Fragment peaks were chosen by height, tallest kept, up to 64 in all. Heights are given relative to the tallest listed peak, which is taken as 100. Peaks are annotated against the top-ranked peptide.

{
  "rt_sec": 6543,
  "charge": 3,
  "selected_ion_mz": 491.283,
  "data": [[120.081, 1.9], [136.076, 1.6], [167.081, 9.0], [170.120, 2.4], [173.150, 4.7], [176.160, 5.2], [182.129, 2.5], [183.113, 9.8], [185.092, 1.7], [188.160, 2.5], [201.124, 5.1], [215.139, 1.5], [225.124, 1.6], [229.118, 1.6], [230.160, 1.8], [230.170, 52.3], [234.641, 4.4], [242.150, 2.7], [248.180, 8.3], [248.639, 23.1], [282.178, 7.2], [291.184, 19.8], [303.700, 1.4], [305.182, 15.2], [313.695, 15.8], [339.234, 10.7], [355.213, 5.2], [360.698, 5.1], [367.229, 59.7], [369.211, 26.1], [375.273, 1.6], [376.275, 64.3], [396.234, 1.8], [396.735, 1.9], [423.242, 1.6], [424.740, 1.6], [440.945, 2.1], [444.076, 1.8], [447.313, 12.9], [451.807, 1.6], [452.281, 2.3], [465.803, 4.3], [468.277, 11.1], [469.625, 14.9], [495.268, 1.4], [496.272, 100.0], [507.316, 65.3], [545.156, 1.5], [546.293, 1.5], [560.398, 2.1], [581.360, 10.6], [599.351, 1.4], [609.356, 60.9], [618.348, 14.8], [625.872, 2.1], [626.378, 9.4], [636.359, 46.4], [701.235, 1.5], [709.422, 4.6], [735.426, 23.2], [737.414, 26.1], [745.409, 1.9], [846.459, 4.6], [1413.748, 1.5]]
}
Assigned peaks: b(2) at 496.27; y(2) at 507.32; y(1) at 376.28; b(3) at 609.36; b(1) at 367.23; cleaved tag at 230.17; y(3) at 636.36; b(4)++ at 369.21; b(4) at 737.41; y(4) at 735.43; b(2)++ at 248.64; b(3)++ at 305.18; y(3)-H2O at 618.35; a(2) at 468.28; a(1) at 339.23; a(3) at 581.36; b(4)-NH3++ at 360.70; int(VE-CO) at 201.12; a(4) at 709.42; y(5)-NH3 at 846.46; int(LQ) at 242.15; y(5)-H2O++ at 423.24; int(VE) at 229.12
Suggested sequence: [TMT6plex]-HELQVEMK[TMT6plex], very strong
Modifications: a TMT 6/10/11-plex tag on the N-terminus and a TMT 6/10/11-plex tag on K8
Molecular formula: C59[13C]8H112N14[15N]2O18S
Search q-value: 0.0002
From protein: Protein diaphanous homolog 1 (DIAPH1, O60610)
Protein positions: 496-503

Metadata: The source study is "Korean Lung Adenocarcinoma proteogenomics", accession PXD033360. Species sampled: Homo sapiens. Conditions of this sample: material: lung tissue; clinical group: never-smoker lung adenocarcinoma without EGFR or ALK alteration; extract: tryptic peptides, high-pH reversed-phase fraction, global proteome; fraction: 10. Digestion enzyme: trypsin. Instrument and fragmentation method: Q Exactive, HCD.